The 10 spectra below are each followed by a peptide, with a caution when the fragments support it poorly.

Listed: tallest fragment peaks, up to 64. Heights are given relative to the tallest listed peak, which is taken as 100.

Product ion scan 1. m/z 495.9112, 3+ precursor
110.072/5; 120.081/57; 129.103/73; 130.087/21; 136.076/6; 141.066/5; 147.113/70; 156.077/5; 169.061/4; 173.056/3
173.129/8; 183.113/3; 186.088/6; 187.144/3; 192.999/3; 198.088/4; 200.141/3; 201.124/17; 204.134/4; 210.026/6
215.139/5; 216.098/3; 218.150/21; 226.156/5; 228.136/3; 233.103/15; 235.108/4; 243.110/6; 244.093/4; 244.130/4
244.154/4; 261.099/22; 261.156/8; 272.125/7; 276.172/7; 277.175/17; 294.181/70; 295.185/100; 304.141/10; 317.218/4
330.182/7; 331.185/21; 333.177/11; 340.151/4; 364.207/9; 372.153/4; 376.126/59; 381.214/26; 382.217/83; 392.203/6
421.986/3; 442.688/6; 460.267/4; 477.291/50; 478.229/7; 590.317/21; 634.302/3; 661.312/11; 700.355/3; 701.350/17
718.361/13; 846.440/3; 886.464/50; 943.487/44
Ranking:
- ANE[Carbamidomethyl]LDPKNDDVAK (confidence 40%)
- [Carbamidomethyl]-ANELDPKNDDVAK (confidence 25%)
- other (confidence 35%)
These differ only in where the modification sits.
Ions assigned under the best match: 129.103 y1-H2O; 130.087 y1-NH3; 147.113 y1; 169.061 b2-NH3; 186.088 b2; 200.141 y2-H2O; 201.124 y2-NH3; 218.150 y2; 317.218 y3; 372.153 b3; 661.312 y6; 886.464 y8

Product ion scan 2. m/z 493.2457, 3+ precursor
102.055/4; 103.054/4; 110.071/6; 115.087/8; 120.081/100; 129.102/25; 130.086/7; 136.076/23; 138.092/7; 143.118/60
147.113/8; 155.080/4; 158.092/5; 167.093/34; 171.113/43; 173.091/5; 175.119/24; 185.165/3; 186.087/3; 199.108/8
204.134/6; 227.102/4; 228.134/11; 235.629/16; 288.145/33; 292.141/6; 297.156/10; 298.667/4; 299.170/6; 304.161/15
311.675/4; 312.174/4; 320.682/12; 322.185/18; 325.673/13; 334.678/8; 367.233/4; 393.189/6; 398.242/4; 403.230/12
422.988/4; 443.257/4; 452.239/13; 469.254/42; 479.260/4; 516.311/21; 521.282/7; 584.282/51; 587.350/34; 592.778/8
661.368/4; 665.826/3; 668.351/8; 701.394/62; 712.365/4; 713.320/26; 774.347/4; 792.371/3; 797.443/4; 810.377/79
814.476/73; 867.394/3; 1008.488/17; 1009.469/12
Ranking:
- FKH[Carbamidomethyl]PTPEDFFR (confidence 55%)
- FK[Carbamidomethyl]HPTPEDFFR (confidence 15%)
- other (confidence 30%)
These differ only in where the modification sits.
Ions assigned under the best match: 102.055 Imm-E; 110.071 Imm-H; 120.081 Imm-F; 158.092 y1-NH3; 171.113 int PT-CO; 175.119 y1; 199.108 int PT; 227.102 int PE; 235.629 b3++; 292.141 int H[Carbamidomethyl]P; 322.185 y2; 325.673 b5-H2O++; 334.678 b5++; 393.189 int H[Carbamidomethyl]PT; 452.239 b3-H2O; 469.254 y3; 521.282 int KH[Carbamidomethyl]PT; 584.282 y4; 592.778 y9-H2O++; 665.826 y10++; 668.351 b5; 713.320 y5; 792.371 y6-H2O; 810.377 y6; 1008.488 y8; 1009.469 b8

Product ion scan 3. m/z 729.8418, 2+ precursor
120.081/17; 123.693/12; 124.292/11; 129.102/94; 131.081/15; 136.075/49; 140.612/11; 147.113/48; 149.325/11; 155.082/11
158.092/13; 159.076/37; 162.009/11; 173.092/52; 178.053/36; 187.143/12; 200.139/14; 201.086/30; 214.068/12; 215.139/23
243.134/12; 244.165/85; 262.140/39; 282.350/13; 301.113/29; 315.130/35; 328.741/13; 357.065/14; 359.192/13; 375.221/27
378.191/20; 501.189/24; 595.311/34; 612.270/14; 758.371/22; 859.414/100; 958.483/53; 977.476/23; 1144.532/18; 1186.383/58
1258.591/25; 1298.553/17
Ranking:
- AENE[Carbamidomethyl]VTYGYLDK (confidence 90%)
Mods: carbamidomethylation on E4
Chemical formula: C64H95N15O24
Protein match: prolyl oligopeptidase (SAMN05444388_101632, A0A1M5GZK3)
Stretches of unproven order: A1-E2, G8-Y9
Ions assigned: 129.102 y1-H2O; 136.075 Imm-Y; 147.113 y1; 173.092 a2; 201.086 b2; 262.140 y2; 301.113 int NE[Carbamidomethyl]; 315.130 b3; 375.221 y3; 501.189 b4; 595.311 y5; 758.371 y6; 859.414 y7; 958.483 y8; 1144.532 y9; 1258.591 y10

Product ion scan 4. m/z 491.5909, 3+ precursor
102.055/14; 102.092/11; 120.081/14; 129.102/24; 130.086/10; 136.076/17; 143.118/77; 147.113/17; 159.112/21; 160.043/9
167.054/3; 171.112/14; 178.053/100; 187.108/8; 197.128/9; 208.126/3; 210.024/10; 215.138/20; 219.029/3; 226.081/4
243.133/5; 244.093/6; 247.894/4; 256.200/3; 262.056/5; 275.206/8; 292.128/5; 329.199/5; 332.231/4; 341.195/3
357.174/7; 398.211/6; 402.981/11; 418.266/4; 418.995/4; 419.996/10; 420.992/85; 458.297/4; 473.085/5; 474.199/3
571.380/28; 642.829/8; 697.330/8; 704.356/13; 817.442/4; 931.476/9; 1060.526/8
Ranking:
- GIELENID[Carbamidomethyl]AADKK (confidence 35%)
- GIELENIDAAD[Carbamidomethyl]KK (confidence 35%)
- other (confidence 30%)
These differ only in where the modification sits.
Ions assigned under the best match: 102.055 Imm-E; 129.102 y1-H2O; 130.086 y1-NH3; 143.118 a2; 147.113 y1; 171.112 b2; 187.108 y3-NH3++; 275.206 y2; 357.174 int LEN; 642.829 y11-H2O++; 704.356 y6; 817.442 y7; 931.476 y8; 1060.526 y9

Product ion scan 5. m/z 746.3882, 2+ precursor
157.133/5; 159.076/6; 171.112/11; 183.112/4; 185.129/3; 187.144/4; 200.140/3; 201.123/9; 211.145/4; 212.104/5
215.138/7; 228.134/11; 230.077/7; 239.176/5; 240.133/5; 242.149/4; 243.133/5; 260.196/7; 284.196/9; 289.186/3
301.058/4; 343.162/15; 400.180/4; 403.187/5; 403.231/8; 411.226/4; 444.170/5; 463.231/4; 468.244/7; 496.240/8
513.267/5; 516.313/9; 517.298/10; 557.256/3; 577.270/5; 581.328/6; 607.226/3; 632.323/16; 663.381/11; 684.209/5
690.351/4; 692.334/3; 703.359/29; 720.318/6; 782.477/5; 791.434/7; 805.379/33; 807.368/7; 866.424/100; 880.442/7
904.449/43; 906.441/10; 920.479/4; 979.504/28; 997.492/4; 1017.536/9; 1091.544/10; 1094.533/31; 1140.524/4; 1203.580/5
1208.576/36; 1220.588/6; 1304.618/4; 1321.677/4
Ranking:
- GLLNDIYADAE[Carbamidomethyl]IK (confidence 70%)
- other (confidence 30%)
Ions assigned: 171.112 b2; 200.140 int LN-CO; 228.134 int LN; 230.077 int ND; 260.196 y2; 284.196 b3; 343.162 int LND; 444.170 int ADAE[Carbamidomethyl]; 496.240 b5-NH3; 513.267 b5; 517.298 y4; 632.323 y5; 703.359 y6; 866.424 y7; 979.504 y8; 1094.533 y9; 1208.576 y10

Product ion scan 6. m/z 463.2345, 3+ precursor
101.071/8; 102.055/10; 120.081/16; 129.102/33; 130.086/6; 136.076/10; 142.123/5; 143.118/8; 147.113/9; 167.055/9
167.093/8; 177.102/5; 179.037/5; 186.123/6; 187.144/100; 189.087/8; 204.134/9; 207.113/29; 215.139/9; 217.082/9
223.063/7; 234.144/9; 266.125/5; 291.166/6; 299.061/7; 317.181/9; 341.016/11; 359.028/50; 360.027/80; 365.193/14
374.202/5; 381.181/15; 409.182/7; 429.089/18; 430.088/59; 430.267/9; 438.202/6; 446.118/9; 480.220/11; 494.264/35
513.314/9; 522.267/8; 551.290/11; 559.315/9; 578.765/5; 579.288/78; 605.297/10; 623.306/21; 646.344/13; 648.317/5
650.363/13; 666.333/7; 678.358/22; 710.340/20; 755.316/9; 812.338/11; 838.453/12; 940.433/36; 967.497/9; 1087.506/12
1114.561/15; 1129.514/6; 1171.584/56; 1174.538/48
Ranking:
- VAH[Carbamidomethyl]VDVSEIM[Oxidation]SK (confidence 35%)
- [Carbamidomethyl]-VAHVDVSEIM[Oxidation]SK (confidence 35%)
- other (confidence 30%)
These differ only in where the modification sits.
Ions assigned under the best match: 102.055 Imm-E; 129.102 y1-H2O; 130.086 y1-NH3; 143.118 a2; 147.113 y1; 234.144 y2; 317.181 y3-CH4SO; 365.193 b3; 381.181 y3; 409.182 int H[Carbamidomethyl]VD; 430.267 y4-CH4SO; 480.220 int AH[Carbamidomethyl]VD; 494.264 y4; 551.290 a5; 579.288 b5; 605.297 y5-H2O; 623.306 y5; 646.344 y6-CH4SO; 650.363 a6; 678.358 b6; 710.340 y6

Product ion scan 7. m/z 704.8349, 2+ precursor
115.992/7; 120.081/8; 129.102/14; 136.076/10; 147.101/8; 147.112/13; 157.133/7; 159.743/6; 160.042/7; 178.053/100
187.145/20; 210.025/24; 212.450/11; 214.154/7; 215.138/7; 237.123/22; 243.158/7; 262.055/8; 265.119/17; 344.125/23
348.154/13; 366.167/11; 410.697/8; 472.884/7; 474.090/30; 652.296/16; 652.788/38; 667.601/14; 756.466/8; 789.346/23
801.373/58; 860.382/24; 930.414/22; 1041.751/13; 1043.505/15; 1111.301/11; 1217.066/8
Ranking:
- TYTIEPAQDGE[Carbamidomethyl]K (confidence 20%)
- TYTIEPAQD[Carbamidomethyl]GEK (confidence 20%)
- other (confidence 60%)
These differ only in where the modification sits.
Ions assigned under the best match: 129.102 y1-H2O; 136.076 Imm-Y; 147.112 y1; 237.123 a2; 265.119 b2; 348.154 b3-H2O; 366.167 b3; 801.373 y7; 930.414 y8; 1043.505 y9

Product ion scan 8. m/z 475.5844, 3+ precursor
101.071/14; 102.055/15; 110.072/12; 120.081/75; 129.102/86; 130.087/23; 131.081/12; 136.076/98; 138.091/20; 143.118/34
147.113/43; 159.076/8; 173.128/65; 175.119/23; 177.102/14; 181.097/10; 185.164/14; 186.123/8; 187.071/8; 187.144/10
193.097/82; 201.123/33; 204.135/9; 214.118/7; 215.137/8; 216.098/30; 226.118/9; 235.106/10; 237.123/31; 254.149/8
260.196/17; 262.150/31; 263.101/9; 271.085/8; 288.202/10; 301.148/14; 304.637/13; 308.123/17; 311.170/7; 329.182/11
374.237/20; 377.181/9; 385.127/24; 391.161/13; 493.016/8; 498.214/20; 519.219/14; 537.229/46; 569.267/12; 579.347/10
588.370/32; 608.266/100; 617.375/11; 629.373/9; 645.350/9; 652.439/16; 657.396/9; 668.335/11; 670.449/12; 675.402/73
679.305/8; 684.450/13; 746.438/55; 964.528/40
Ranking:
- [Carbamidomethyl]-YSTQAAASITNIK (confidence 75%)
- other (confidence 25%)
Ions assigned: 101.071 Imm-Q; 129.102 y1-H2O; 130.087 y1-NH3; 131.081 int AS-CO; 136.076 Imm-Y; 147.113 y1; 159.076 int AS; 173.128 int SI-CO; 187.144 int IT-CO; 193.097 a1; 201.123 int SI; 214.118 int AAA; 215.137 int IT; 216.098 int TN; 260.196 y2; 301.148 int TQA; 308.123 b2; 311.170 int ITN-H2O; 329.182 int ITN; 374.237 y3; 391.161 b3-H2O; 519.219 b4-H2O; 537.229 b4; 588.370 y5; 608.266 b5; 657.396 y6-H2O; 675.402 y6; 679.305 b6; 746.438 y7

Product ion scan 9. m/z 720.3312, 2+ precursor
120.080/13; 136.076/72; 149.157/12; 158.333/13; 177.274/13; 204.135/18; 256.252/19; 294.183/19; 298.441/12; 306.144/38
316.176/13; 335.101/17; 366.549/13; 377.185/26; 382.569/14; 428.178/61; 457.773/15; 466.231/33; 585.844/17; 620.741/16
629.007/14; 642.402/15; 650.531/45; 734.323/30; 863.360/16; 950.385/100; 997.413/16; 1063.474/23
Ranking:
- AAYAISEGGSD[Carbamidomethyl]WR (confidence 35%)
- other (confidence 65%)
Ions assigned: 136.076 Imm-Y; 306.144 b3; 377.185 b4; 734.323 y6; 863.360 y7; 950.385 y8; 1063.474 y9

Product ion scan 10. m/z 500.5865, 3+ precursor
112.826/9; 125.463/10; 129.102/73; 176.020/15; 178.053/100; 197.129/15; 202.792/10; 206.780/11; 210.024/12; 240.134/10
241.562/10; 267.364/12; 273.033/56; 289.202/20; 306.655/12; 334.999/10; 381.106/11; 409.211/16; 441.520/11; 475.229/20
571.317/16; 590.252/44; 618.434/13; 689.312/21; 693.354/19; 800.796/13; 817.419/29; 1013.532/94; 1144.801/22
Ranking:
- NDEKPVKVDE[Carbamidomethyl]NR (confidence 65%)
- other (confidence 35%)
Ions assigned: 409.211 y6++; 475.229 y3; 571.317 y9++; 590.252 y4; 689.312 y5; 693.354 y11++; 817.419 y6; 1013.532 y8

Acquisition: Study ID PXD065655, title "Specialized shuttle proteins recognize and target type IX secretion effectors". The sample material stems from Flavobacterium johnsoniae. The study asks which PorP/SprF-like shuttle proteins recognize Type B C-terminal domains (CTDs) of type IX secretion substrates in Flavobacterium johnsoniae. Strains producing sfGFP fused to various CTDs, or periplasmic sfGFP as a control, were cross-linked and anti-GFP pull-downs were analysed by label-free quantitative proteomics, with three biological replicates each injected three times. Proteolysis: trypsin. Mass spectrometer: Q Exactive Plus. Charge deconvolution was applied to those fragments whose charge was readable.